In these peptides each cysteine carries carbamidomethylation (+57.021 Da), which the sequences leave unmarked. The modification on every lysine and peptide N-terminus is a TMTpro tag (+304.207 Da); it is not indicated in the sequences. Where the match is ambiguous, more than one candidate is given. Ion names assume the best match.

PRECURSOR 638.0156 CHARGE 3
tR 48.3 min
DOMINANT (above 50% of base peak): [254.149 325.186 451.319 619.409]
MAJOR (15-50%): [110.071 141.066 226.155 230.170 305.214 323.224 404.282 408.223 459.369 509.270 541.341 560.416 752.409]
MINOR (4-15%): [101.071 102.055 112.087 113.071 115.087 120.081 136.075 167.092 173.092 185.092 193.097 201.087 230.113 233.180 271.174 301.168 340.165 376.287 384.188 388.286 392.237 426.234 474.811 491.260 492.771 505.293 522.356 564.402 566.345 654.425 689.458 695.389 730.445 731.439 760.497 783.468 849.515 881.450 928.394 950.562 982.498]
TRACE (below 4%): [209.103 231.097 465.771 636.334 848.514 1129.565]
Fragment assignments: 451.319 (y1+), 110.071 (immonium H), 541.341 (b2+), 404.282 (b1+), 752.409 (y4+), 305.214 (tag ion), 566.345 (y2+), 120.081 (immonium F), 392.237 (b4++), 102.055 (immonium E), 881.450 (y5+), 271.174 (b2++), 695.389 (y3+), 783.468 (b4+), 376.287 (a1+), 654.425 (b3+), 982.498 (y6+), 465.771 (b5++), 1129.565 (y7+)
Match: VHIEFTEGEDK - confident
Formula: C73[13C]14H136N16[15N]4O27 | Calculated monoisotopic mass: 1911.0235 Da | Intensity explained: 31% | Backbone bonds with an ion: 10 of 10 | Species: Homo sapiens | Measured neutral mass: 1911.025 Da

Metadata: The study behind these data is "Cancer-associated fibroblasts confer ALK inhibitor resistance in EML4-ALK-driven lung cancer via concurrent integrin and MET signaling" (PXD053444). organism=Homo sapiens. Conditions of this sample: run type: fraction series; extract: whole proteome (no phospho-enrichment); tmt channels: vehicle (DMSO) or ALK inhibitor (AL1), monoculture or coculture with fibroblasts, 4 replicates each; fraction: 11. Proteolysis was carried out with trypsin. The fragmentation method was HCD, and the measurements were made on Q Exactive.